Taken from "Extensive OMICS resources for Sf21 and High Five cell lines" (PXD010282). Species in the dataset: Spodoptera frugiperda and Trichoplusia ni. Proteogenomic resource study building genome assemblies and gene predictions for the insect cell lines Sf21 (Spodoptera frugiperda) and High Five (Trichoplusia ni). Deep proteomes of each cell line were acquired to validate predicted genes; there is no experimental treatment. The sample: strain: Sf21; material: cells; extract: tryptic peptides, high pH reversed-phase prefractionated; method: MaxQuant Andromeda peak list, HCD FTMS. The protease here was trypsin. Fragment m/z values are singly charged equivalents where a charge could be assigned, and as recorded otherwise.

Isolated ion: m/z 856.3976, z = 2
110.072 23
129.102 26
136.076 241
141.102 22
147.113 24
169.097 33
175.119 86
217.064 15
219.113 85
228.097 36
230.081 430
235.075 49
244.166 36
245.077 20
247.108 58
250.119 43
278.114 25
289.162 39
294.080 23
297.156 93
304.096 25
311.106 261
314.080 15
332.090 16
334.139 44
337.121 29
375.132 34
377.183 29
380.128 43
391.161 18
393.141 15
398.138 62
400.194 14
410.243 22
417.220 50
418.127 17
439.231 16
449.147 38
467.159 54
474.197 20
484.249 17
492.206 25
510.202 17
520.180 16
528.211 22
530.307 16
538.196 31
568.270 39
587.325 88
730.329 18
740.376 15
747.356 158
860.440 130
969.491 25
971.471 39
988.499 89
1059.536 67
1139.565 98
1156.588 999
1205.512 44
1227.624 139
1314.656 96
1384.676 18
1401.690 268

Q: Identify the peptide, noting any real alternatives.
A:
1. YM(ox)SSAPAQLC(cam)GLQNR: 99%

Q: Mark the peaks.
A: [(175.119, "y1+"), (289.162, "y2+"), (417.220, "y3+"), (530.307, "y4+"), (587.325, "y5+"), (747.356, "y6+"), (860.440, "y7+"), (988.499, "y8+"), (1059.536, "y9+"), (1156.588, "y10+"), (1227.624, "y11+"), (1314.656, "y12+"), (1401.690, "y13+"), (311.106, "b2+"), (398.138, "b3+"), (400.194, "y3-NH3+"), (730.329, "y6-NH3+"), (971.471, "y8-NH3+"), (1139.565, "y10-NH3+"), (247.108, "b2-CH4SO+"), (334.139, "b3-CH4SO+"), (380.128, "b3-H2O+"), (467.159, "b4-H2O+"), (492.206, "b5-CH4SO+"), (538.196, "b5-H2O+"), (141.102, "AP-CO internal"), (169.097, "AP internal"), (217.064, "M(ox)S-H2O internal"), (235.075, "M(ox)S internal"), (297.156, "PAQ internal"), (393.141, "M(ox)SSA internal"), (136.076, "imm(Y)")]

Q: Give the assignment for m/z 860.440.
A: The peak at m/z 860.440 is the ion y7+, which here means the last 7 residues (LCGLQNR), charge 1+.

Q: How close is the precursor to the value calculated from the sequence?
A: Theoretical m/z 856.3982; mass error -0.7 ppm.